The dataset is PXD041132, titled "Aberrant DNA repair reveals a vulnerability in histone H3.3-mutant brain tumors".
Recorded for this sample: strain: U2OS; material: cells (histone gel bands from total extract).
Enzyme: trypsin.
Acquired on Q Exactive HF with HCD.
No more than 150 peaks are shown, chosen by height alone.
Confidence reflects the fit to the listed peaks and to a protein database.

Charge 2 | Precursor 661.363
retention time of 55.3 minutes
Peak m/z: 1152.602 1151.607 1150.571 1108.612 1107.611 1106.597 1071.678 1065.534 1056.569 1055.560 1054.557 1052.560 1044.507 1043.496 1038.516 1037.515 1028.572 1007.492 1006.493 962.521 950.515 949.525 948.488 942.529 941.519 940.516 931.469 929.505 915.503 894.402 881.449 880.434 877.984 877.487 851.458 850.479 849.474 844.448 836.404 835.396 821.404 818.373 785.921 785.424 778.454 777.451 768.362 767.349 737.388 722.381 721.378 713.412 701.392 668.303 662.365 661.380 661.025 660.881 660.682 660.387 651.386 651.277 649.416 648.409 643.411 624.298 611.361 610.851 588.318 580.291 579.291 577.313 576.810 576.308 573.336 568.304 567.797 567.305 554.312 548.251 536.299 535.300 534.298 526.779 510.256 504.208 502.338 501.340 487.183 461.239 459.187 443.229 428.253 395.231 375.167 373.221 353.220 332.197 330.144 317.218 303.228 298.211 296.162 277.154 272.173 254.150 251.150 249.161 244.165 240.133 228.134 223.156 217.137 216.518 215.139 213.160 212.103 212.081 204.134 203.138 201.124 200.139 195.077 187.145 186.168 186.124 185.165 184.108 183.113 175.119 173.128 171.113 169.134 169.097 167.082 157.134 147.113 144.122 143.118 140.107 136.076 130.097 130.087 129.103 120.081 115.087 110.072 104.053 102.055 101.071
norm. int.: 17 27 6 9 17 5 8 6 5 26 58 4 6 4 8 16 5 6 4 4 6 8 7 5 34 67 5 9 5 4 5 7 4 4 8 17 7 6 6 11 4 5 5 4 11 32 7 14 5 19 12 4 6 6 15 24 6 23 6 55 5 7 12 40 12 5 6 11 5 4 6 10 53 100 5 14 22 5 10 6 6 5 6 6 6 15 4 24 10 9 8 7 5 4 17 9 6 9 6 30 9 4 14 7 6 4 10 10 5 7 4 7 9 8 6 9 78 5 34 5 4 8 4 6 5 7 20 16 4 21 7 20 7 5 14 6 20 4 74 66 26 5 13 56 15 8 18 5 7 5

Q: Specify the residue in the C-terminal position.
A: That is lysine (K).

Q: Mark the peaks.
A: 576.308 y9^2+, 212.103 int(PN), 143.118 a2, 940.516 y7, 1054.557 y8, 129.103 y1-H2O, 576.810 y9^2+ M+1, 648.409 y5, 204.134 y2, 941.519 y7 M+1, 777.451 y6, 317.218 y3, 1151.607 y9, 1055.560 y8 M+1, 136.076 imm(Y), 501.340 y4, 567.797 y9-NH3^2+, 171.113 b2, 147.113 y1, 1152.602 y9 M+1, 375.167 int(PNY), 184.108 int(PN-CO), 504.208 int(PNYE), 120.081 imm(F), 568.304 y9-NH3^2+ M+1, 130.087 y1-NH3, 649.416 y5 M+1, 835.396 int(PNYEFK[+56.0262]), 778.454 y6 M+1, 577.313 y9^2+ M+2, 332.197 int(FK[+56.0262]), 461.239 int(EFK[+56.0262]), 443.229 int(EFK[+56.0262]-H2O), 102.055 imm(E), 651.277 int(PNYEF), 186.124 y2-H2O, 836.404 int(PNYEFK[+56.0262]) M+1, 567.305 y9-H2O^2+, 1056.569 y8 M+2, 942.529 y7 M+2, 624.298 int(YEFK[+56.0262]), 144.122 a2 M+1, 298.211 int(K[+56.0262]L)

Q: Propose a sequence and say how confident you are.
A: GIPNYEFK[+56.0262]LGK, 0.90

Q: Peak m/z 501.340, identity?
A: Ion: y4. m/z: 501.340. Corresponds to the last 4 residues (KLGK), charge 1+.